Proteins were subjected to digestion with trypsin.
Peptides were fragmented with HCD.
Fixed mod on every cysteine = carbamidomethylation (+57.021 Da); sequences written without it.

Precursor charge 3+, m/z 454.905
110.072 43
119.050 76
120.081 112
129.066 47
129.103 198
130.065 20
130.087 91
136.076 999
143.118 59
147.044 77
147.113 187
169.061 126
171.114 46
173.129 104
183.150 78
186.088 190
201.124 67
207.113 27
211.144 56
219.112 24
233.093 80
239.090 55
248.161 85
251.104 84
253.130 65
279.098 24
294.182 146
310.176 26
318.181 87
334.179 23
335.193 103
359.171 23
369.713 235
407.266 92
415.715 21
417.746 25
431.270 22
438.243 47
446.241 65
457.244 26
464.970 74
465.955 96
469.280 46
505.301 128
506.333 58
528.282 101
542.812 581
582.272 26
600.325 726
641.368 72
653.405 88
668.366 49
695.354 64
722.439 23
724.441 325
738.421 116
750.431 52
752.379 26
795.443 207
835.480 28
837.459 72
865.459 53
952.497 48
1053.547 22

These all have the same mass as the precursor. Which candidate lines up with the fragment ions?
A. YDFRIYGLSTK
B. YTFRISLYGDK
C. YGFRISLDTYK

YDFRIYGLSTK (A).

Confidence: high, 99%
Peak assignments:
- 147.11: y1
- 248.16: y2
- 335.19: y3
- 505.30: y5
- 668.37: y6
- 469.28: y8(2+)
- 542.81: y9(2+)
- 600.33: y10(2+)
- 279.10: b2
- 582.27: b4
- 695.35: b5
- 129.10: y1-H2O
- 130.09: y1-NH3
- 251.10: a2
- 143.12: int(GL-CO)
- 171.11: int(GL)
- 173.13: int(LS-CO)
- 201.12: int(LS)
- 334.18: int(IYG)
- 120.08: F immonium
- 136.08: Y immonium